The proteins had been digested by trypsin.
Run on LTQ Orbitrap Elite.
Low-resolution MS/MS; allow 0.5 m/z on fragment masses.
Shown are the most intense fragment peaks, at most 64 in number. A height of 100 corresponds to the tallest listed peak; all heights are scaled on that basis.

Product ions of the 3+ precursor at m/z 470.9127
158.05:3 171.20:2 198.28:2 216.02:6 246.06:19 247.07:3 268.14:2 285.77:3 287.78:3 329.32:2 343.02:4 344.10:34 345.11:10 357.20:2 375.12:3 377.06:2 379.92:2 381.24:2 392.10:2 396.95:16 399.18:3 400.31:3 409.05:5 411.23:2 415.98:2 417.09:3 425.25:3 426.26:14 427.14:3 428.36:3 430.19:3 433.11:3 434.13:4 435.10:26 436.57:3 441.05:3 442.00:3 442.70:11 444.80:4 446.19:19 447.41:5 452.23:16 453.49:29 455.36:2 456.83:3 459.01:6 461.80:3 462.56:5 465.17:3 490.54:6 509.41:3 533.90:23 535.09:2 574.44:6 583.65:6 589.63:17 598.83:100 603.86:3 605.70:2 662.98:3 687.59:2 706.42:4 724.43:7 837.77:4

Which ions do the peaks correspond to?
y2	246.06
y3	375.12
y4	446.19
y6++	344.10
y9++	533.90
b2	216.02
y10-H2O++ or y10-NH3++	589.63

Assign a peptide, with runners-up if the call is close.
SKESYELKAEAR
P(correct): 99%

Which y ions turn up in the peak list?
y2, y3, y4, y6 and y9.

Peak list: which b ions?
b2.

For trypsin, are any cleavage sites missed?
Yes, 2; the enzyme did not cut after K2 and K8.

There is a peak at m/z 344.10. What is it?
mz=344.10; ion=y6++; description=the last 6 residues (LKAEAR), charge 2+